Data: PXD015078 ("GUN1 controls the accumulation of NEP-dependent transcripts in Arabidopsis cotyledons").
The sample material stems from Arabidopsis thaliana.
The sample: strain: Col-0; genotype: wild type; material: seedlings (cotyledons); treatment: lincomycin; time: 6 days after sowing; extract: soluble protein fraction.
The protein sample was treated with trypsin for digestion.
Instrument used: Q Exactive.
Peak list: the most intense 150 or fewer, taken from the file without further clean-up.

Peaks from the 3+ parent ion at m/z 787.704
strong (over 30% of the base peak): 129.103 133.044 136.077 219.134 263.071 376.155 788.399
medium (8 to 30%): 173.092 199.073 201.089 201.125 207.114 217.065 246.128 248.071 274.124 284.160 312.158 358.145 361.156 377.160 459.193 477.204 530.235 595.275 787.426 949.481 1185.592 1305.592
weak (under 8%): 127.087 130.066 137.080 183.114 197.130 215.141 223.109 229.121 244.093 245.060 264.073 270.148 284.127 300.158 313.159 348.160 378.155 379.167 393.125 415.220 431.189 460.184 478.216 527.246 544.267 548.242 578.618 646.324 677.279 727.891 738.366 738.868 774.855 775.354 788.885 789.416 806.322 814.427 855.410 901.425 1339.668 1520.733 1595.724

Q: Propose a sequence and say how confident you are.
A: M[Oxidation]DLTAEELKEEKDLAYSC[Carbamidomethyl]LS (prob. 99%)

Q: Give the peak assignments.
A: immonium C(cam) = 133.044 | immonium Y = 136.077 | immonium Y 13C = 137.080 | internal TA = 173.092 | internal LT-18 = 197.130 | b2-64 = 199.073 | internal AE = 201.089 | y2-18 = 201.125 | internal LT = 215.141 | y2 = 219.134 | internal DL = 229.121 | b2-18 = 245.060 | internal C[Carbamidomethyl]L-28 = 246.128 | internal SC[Carbamidomethyl] = 248.071 | b2 = 263.071 | b2 13C = 264.073 | internal C[Carbamidomethyl]L = 274.124 | internal DLA = 300.158 | b3-64 = 312.158 | b3-64 13C = 313.159 | a3 = 348.160 | b3-18 = 358.145 | y3-18 = 361.156 | b3 = 376.155 | b3 13C = 377.160 | y3 = 379.167 | internal LTAE = 415.220 | b4-18 = 459.193 | b4 = 477.204 | b5-18 = 530.235 | b5 = 548.242 | b6 = 677.279 | b13^2 = 774.855 | b13^2 13C = 775.354 | b7 = 806.322 | b8-64 = 855.410 | b11 = 1305.592

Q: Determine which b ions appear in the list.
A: b2, b3, b4, b5, b6, b7, b11 and b13.

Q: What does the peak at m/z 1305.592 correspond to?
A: The annotation at m/z 1305.592 is b11, which stands for the first 11 residues (MDLTAEELKEE), charge 1+.

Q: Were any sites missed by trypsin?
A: The peptide has 2, after K9 and K12.

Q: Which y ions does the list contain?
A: y2 and y3.